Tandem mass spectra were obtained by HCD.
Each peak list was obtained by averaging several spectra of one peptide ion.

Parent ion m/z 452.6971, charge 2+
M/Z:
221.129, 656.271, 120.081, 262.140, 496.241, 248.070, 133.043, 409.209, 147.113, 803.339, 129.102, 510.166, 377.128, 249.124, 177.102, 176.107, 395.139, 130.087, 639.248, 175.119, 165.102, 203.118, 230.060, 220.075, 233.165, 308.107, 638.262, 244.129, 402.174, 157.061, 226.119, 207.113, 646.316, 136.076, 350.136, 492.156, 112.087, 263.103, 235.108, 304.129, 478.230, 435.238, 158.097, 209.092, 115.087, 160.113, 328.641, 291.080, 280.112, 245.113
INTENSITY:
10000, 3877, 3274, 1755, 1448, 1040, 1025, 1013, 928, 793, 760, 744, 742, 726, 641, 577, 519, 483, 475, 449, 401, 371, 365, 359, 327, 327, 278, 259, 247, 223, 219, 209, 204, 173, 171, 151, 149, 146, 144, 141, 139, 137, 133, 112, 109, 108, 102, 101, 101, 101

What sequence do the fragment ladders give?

In neutral form, the 2+ precursor at m/z 452.6971 has a mass of 903.380 Da.

y ladder, read from the C-terminal end, beginning with water plus a proton (19.018):
y1 147.113: +128.095 = K
y2 262.140: +115.027 = D
y3 409.209: +147.069 = F
y4 496.241: +87.032 = S
y(n) 656.271: +160.030 = a gap that could be C + G
y(n) 803.339: +147.068 = F
MH+ - last y ion: 101.05 = T

Partial sequence: TF(160.030 Da)SFDK.

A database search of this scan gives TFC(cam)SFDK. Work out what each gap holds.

C(cam) weighs 160.031, for the gap of 160.030.
Total: 903.380 Da calculated, 903.380 Da from the precursor.

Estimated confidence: high
Peak labels: 147.113 is y1, 262.140 is y2, 409.209 is y3, 496.241 is y4, 656.271 is y5, 328.641 is y5++, 803.339 is y6, 402.174 is y6++, 249.124 is b2, 129.102 is y1-H2O, 130.087 is y1-NH3, 244.129 is y2-H2O, 245.113 is y2-NH3, 478.230 is y4-H2O, 638.262 is y5-H2O, 639.248 is y5-NH3, 221.129 is a2, 207.113 is internal SF-CO, 220.075 is internal C(cam)S-CO, 230.060 is internal C(cam)S-H2O, 235.108 is internal SF, 248.070 is internal C(cam)S, 263.103 is internal FD, 280.112 is internal FC(cam)-CO, 308.107 is internal FC(cam), 350.136 is internal SFD, 377.128 is internal FC(cam)S-H2O, 395.139 is internal FC(cam)S, 510.166 is internal C(cam)SFD, 120.081 is immonium F, 133.043 is immonium C(cam)